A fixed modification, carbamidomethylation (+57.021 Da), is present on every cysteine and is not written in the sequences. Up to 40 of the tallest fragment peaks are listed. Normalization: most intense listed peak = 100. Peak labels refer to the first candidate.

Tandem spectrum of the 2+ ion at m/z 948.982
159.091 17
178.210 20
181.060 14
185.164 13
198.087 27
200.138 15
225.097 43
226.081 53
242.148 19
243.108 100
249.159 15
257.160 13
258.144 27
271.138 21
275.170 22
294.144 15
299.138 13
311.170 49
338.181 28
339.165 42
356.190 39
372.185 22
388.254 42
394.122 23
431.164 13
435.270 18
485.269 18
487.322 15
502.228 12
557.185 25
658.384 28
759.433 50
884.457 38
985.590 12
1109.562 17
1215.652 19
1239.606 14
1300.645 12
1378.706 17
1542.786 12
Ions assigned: 275.170 -> y2 +QK, 388.254 -> y3 +L, 487.322 -> y4 +V, 658.384 -> y6 +GN, 759.433 -> y7 +T, 985.590 -> y9 +LI, 1215.652 -> y11 +DD, 1378.706 -> y12 +Y, 243.108 -> b2 +QN, 356.190 -> b3 +I, 257.160 -> y2-H2O, 258.144 -> y2-NH3, 225.097 -> b2-H2O, 226.081 -> b2-NH3, 338.181 -> b3-H2O, 339.165 -> b3-NH3, 502.228 -> b4-NH3, 242.148 -> internal-LQ, 271.138 -> internal-GNV, 372.185 -> internal-TGNV, 394.122 -> internal-YDD, 557.185 -> internal-YYDD
Likeliest peptide: QNIYYDDLITGNVLQK - near certain, 99%
Mods: none
Elemental formula: C85H133N21O28
Cleavages seen: 10 of 15
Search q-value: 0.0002
Protein match: GH3 auxin-responsive promoter (Fjoh_1025, A5FL67)
Neutral mass: 1895.949 Da
Order not shown by the fragments: Q1-N2, G11-N12, Q15-K16

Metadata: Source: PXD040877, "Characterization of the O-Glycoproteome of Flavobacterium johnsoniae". The sample was obtained from Flavobacterium johnsoniae UW101. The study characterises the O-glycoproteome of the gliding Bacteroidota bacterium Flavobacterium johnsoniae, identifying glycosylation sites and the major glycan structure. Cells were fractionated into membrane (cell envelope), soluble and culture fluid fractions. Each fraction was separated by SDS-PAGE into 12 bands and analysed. Conditions of this sample: strain: UW101; material: soluble fraction; extract: SDS-PAGE gel bands, trypsin digest. Enzyme used for proteolysis: trypsin. Mass spectrometer: Orbitrap Fusion Lumos.